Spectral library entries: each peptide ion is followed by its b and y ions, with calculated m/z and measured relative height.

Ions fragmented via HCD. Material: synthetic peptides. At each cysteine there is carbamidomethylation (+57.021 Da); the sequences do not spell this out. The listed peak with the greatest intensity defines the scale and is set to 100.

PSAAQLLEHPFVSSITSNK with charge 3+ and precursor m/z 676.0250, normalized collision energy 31
1079.573: 100 y10
965.007: 85 y18++
185.092: 67 b2
540.290: 66 y10++
921.491: 65 y17++
736.384: 48 y7
885.973: 43 y16++
256.129: 40 b3
850.454: 33 y15++
348.188: 31 y3
449.235: 30 y4
947.495: 29 b9
568.309: 29 b6
835.452: 28 y8
786.425: 28 y14++
147.113: 27 y1
982.520: 26 y9
327.166: 25 b4
474.251: 23 b9++
261.156: 21 y2
810.436: 21 b8
455.225: 19 b5
1216.632: 19 y11
681.393: 14 b7
1345.675: 13 y12
596.311: 12 b11++
649.352: 10 y6
729.883: 10 y13++
608.820: 10 y11++
673.341: 9 y12++
1458.759: 9 y13
645.846: 8 b12++
131.081: 8 y2++
562.320: 7 y5
689.362: 7 b13++
1464.748: 5 b14
1571.843: 4 y14
789.420: 4 b15++
225.121: 1 y4++
883.460: 1 b17++
1044.547: 1 b10
1377.716: 1 b13
522.777: 1 b10++
839.944: 1 b16++
1577.832: 1 b15
1290.684: 1 b12

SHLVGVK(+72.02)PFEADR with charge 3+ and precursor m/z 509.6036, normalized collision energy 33
734.347: 100 y6
593.341: 32 b6
338.182: 30 b3
175.119: 29 y1
225.098: 19 b2
494.272: 18 b5
637.294: 16 y5
437.251: 14 b4
490.226: 14 y4
367.677: 8 y6++
361.183: 7 y3
793.457: 5 b7
467.735: 3 y7++
934.463: 2 y7
181.095: 1 y3++
290.146: 1 y2

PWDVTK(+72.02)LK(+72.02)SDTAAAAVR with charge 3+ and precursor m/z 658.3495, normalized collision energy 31
861.442: 100 y9
487.299: 50 y5
659.383: 39 y7
774.410: 36 y8
399.166: 35 b3
558.336: 33 y6
498.235: 32 b4
799.398: 28 b6
175.119: 21 y1
1061.559: 21 y10
416.262: 18 y4
912.483: 17 b7
284.139: 17 b2
599.282: 15 b5
345.224: 12 y3
1174.643: 10 y11
600.319: 8 b9++
274.187: 4 y2
531.283: 4 y10++
400.203: 4 b6++
1112.599: 4 b8
556.803: 3 b8++
431.225: 2 y9++
708.356: 2 b11++
779.393: 2 b13++
587.825: 2 y11++
456.745: 1 b7++
814.912: 1 b14++
1199.631: 1 b9
687.883: 1 y12++
743.875: 1 b12++
899.965: 1 b16++
1415.705: 1 b11
1314.658: 1 b10
208.634: 1 y4++

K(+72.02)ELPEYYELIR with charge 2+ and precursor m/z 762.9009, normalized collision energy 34
1082.552: 100 y8
330.166: 39 b2
1195.636: 27 y9
443.250: 23 b3
856.456: 16 y6
175.119: 11 y1
985.499: 9 y7
1324.678: 8 y10
541.779: 7 y8++
693.393: 6 y5
401.287: 5 y3
530.330: 4 y4
288.203: 2 y2
598.322: 1 y9++

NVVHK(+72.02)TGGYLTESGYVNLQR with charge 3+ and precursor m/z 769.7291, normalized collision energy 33
936.490: 100 y8
849.458: 78 y7
1028.516: 77 b9
865.453: 52 b8
1166.580: 47 y10
629.373: 46 y5
530.305: 44 y4
1065.532: 40 y9
175.119: 37 y1
792.436: 31 y6
1141.600: 27 b10
650.362: 20 b5
214.119: 19 b2
751.410: 17 b6
303.178: 13 y2
416.262: 12 y3
621.828: 12 b11++
450.246: 10 b4
1047.534: 9 y18++
1279.664: 7 y11
808.431: 6 b7
514.762: 6 b9++
313.187: 4 b3
829.413: 3 y15++
433.230: 3 b8++
1242.648: 3 b11
686.349: 3 b12++
425.233: 3 y7++
1515.744: 2 b14

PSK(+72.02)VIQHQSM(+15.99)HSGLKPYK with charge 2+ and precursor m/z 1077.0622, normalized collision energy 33
385.208: 100 b3
1077.569: 57 b9
1556.764: 51 y13
484.277: 33 b4
1669.848: 12 y14
1224.604: 11 b10
778.886: 10 y13++
147.113: 10 y1
1768.916: 5 y15
835.428: 4 y14++
185.092: 4 b2

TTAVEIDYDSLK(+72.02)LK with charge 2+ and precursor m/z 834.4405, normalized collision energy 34
1053.546: 100 y8
274.140: 90 b3
1295.673: 88 y10
1166.630: 75 y9
460.313: 69 y3
938.519: 58 y7
660.429: 47 y5
203.103: 38 b2
775.456: 34 y6
373.208: 31 b4
147.113: 26 y1
1394.741: 25 y11
260.197: 22 y2
1465.778: 21 y12
502.251: 19 b5
573.397: 18 y4
615.335: 4 b6
1095.484: 4 b10

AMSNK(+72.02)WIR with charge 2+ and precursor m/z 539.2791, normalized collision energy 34
875.473: 100 y6
175.119: 22 y1
474.282: 20 y3
788.441: 17 y5
674.398: 15 y4
203.085: 12 b2
288.203: 9 y2
1006.514: 3 y7
290.117: 2 b3
337.703: 2 y4++
438.240: 1 y6++
503.761: 1 y7++
604.276: 1 b5
404.160: 1 b4
394.724: 1 y5++
790.355: 1 b6

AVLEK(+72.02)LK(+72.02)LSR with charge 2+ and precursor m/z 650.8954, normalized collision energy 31
171.113: 100 b2
1017.594: 96 y7
175.119: 82 y1
688.435: 68 y5
1130.678: 65 y8
888.551: 64 y6
262.151: 59 y2
575.351: 52 y4
284.197: 45 b3
375.235: 35 y3
444.779: 18 y6++
413.239: 14 b4
613.356: 14 b5
565.843: 10 y8++
509.301: 9 y7++
1126.672: 2 b9

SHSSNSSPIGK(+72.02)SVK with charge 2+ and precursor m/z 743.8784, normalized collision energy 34
225.098: 100 b2
1262.659: 42 y12
800.488: 23 y7
312.130: 20 b3
1175.627: 17 y11
590.351: 15 y5
333.213: 13 y3
147.113: 9 y1
974.552: 9 y9
887.520: 9 y8
1088.595: 8 y10
700.362: 5 y13++
246.181: 5 y2
533.329: 4 y4
954.428: 4 b10
897.406: 3 b9
600.237: 3 b6
687.269: 3 b7
513.205: 2 b5
1154.544: 2 b11
1340.644: 2 b13

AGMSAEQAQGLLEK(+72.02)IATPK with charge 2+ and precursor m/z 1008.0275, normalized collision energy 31
244.166: 100 y2
1141.683: 83 y10
1269.741: 60 y11
1340.778: 56 y12
971.577: 47 y8
729.451: 46 y6
345.213: 45 y3
547.218: 45 b6
858.493: 44 y7
529.334: 42 y5
416.250: 34 y4
347.138: 34 b4
1468.837: 31 y13
746.314: 28 b8
260.106: 20 b3
1157.562: 19 b12
1599.805: 18 b15
1597.880: 17 y14
1286.604: 13 b13
878.478: 12 y16++
147.113: 12 y1
874.372: 11 b9
1755.949: 7 y16
675.277: 6 b7
418.175: 5 b5
1486.721: 4 b14

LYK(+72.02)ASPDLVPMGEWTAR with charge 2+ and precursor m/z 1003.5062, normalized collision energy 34
947.440: 100 y8
1371.673: 83 y12
1458.705: 36 y13
1159.593: 35 y10
477.271: 33 b3
1529.742: 28 y14
175.119: 17 y1
1046.509: 16 y9
533.283: 14 y4
277.155: 7 b2
1729.858: 6 y15
1274.620: 6 y11
719.347: 6 y6
347.204: 4 y3
548.308: 4 b4
246.156: 3 y2
737.368: 2 b13++